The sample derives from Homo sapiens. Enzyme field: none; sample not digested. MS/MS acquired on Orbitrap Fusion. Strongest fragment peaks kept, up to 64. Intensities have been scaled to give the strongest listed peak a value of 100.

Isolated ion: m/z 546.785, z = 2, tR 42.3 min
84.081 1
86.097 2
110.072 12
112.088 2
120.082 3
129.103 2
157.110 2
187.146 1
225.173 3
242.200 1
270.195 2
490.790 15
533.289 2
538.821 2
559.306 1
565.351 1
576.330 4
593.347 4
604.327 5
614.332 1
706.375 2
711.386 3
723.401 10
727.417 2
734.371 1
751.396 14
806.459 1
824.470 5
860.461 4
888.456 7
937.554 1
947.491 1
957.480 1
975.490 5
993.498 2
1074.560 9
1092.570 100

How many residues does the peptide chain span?
Length: 9 residues.

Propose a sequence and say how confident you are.
RTFQAFHSV [99%]

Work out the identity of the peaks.
110.07 -> H immonium | 112.09 -> R-NH3 immonium | 120.08 -> F immonium | 533.29 -> b4 | 576.33 -> a5 | 604.33 -> b5 | 723.40 -> a6 | 734.37 -> b6-NH3 | 751.40 -> b6 | 860.46 -> a7 | 888.46 -> b7 | 947.49 -> a8 | 957.48 -> b8-H2O | 975.49 -> b8 | 1092.57 -> parent
Probable second peptide in the scan: RLPPEVNRI [z=2] - 270.20 -> b2 | 593.35 -> b5 | 727.42 -> y6 | 806.46 -> b7 | 824.47 -> y7 | 937.55 -> y8